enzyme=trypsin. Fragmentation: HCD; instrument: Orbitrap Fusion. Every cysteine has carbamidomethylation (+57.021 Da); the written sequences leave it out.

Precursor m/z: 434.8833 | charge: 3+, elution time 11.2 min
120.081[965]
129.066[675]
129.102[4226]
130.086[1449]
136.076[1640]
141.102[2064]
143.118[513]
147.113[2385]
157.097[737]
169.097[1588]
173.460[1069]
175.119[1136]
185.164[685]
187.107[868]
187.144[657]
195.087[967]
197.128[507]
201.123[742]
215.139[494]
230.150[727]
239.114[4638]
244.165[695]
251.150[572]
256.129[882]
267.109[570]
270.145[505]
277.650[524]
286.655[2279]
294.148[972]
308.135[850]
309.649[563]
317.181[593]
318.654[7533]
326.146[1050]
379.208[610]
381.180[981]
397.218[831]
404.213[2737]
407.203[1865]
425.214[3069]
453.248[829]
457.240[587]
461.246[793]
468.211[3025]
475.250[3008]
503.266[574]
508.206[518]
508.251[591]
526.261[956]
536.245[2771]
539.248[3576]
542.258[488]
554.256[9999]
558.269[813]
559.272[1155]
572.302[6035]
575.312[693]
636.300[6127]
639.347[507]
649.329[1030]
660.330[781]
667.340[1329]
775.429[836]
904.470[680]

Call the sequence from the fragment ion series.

For precursor m/z 434.8833 and charge 3+: neutral mass 1301.628 Da.

y-ion series, C-terminus onward, starting at 19.018 (water plus a proton):
y1 147.113: +128.095 = K
y2 294.148: +147.035 = M(+15.99)
y3 381.180: +87.032 = S
y4 468.211: +87.031 = S
y5 539.248: +71.037 = A
y6 636.300: +97.052 = P
End of the y ladder to MH+: 666.34 = an open gap

b ladder from the N-terminus, baseline proton = 1.007:
b2 239.114: +238.107 = a mass that would fit H + T
b3 326.146: +87.032 = S
b4 425.214: +99.068 = V
b5 554.256: +129.042 = E
b6 667.340: +113.084 = L/I

Result: [gap 238.107]SVELPASSM(ox)K, incomplete where a mass is shown. L = Leu or Ile.

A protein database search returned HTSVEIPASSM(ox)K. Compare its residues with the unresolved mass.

238.107: HT, 238.107 by calculation
Peptide mass: 1301.629 Da (calculated).

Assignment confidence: confident, 99%
Assigned peaks:
147.113: y1 +K
294.148: y2 +M(ox)
381.180: y3 +S
468.211: y4 +S
539.248: y5 +A
636.300: y6 +P
318.654: y6²⁺
239.114: b2 +HT
326.146: b3 +S
425.214: b4 +V
554.256: b5 +E
667.340: b6 +I
129.102: y1-H2O
130.086: y1-NH3
230.150: y2-CH4SO
317.181: y3-CH4SO
404.213: y4-CH4SO
475.250: y5-CH4SO
572.302: y6-CH4SO
286.655: y6-CH4SO²⁺
309.649: y6-H2O²⁺
308.135: b3-H2O
407.203: b4-H2O
536.245: b5-H2O
649.329: b6-H2O
397.218: a4
526.261: a5
639.347: a6
141.102: internal PA-CO
169.097: internal PA
187.107: internal SV
256.129: internal PAS